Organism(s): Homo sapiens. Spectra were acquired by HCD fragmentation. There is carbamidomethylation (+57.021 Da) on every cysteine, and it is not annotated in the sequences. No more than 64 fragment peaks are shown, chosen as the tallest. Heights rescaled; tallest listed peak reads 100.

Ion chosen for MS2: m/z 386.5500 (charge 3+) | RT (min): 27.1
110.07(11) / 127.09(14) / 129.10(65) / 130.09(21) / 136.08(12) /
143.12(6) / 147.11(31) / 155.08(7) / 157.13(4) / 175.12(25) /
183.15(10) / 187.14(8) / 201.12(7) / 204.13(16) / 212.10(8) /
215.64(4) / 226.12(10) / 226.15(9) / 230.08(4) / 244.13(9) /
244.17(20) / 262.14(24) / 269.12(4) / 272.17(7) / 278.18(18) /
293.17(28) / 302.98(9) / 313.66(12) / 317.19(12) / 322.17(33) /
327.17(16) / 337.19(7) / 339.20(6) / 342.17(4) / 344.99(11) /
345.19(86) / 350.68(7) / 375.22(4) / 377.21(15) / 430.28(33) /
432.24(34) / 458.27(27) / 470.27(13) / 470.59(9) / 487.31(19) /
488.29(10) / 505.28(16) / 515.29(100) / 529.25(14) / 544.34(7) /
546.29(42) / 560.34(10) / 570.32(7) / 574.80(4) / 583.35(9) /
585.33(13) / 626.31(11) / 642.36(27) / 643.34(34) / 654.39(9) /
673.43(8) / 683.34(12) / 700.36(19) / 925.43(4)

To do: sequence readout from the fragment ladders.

Precursor at m/z 386.5500 and 3+, hence neutral mass 1156.628 Da.

Starting from water plus a proton (19.018), the y series reads from the C-terminus:
y1 147.11: +128.09 = K
y2 262.14: +115.03 = D
y3 375.22: +113.08 = L/I
y4 432.24: +57.02 = G
y5 546.29: +114.05 = N
y6 643.34: +97.05 = P
y7 700.36: +57.02 = G
Subtract the last y ion from the whole peptide (MH+): 457.28 = a gap that this step does not resolve

Reading from the N-terminal end, the b series starts at a proton (1.007):
b ion 345.19: +344.18 = a gap that this step does not resolve
b ion 458.27: +113.08 = L/I
b ion 515.29: +57.02 = G

These singly charged ions give only part of the sequence: [344.18]LGPNGLDK. Any L could be I.

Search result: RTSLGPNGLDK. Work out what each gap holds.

Gap 344.18 -> RTS (344.181)
Whole peptide: calculated 1156.620 Da, measured 1156.628.

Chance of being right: 90%
Fragment annotation:
  127.09 int. GP-CO
  129.10 y1-H2O
  130.09 y1-NH3
  147.11 y1
  155.08 int. GP
  201.12 int. SL
  212.10 int. PN
  244.13 y2-H2O
  262.14 y2
  269.12 int. GPN
  313.66 y6-NH3++
  317.19 a3
  322.17 y6++
  327.17 b3-H2O
  342.17 y7-NH3++
  345.19 b3
  350.68 y7++
  375.22 y3
  430.28 a4
  432.24 y4
  458.27 b4
  515.29 b5
  546.29 y5
  626.31 y6-NH3
  643.34 y6
  683.34 y7-NH3
  700.36 y7